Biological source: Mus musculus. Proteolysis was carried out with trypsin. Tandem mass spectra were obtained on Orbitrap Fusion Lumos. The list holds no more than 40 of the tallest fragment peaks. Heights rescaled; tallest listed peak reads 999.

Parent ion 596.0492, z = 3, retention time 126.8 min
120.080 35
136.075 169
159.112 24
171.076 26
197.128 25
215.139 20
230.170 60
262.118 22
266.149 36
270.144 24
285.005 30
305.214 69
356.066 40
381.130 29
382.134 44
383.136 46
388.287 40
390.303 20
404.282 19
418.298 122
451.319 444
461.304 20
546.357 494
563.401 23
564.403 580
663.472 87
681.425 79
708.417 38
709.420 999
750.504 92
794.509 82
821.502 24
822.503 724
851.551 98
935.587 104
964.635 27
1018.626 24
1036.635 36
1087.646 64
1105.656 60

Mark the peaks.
[(451.319, "y1 +K[+304.2071]"), (564.403, "y2 +L"), (663.472, "y3 +V"), (750.504, "y4 +S"), (851.551, "y5 +T"), (964.635, "y6 +I"), (418.298, "b1 +[+304.2071]-L"), (546.357, "b2 +Q"), (709.420, "b3 +Y"), (822.503, "b4 +I"), (935.587, "b5 +I"), (1036.635, "b6 +T"), (1018.626, "b6-18"), (1105.656, "b7-18"), (390.303, "a1"), (681.425, "a3"), (794.509, "a4"), (197.128, "int IT-18"), (215.139, "int IT"), (136.075, "imm Y"), (305.214, "tag ion")]

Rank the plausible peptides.
1) [+304.2071]-LQYIITSVLK[+304.2071] (confident, 99%)

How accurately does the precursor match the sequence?
Since the calculated m/z is 596.0493, the error works out to -0.2 ppm.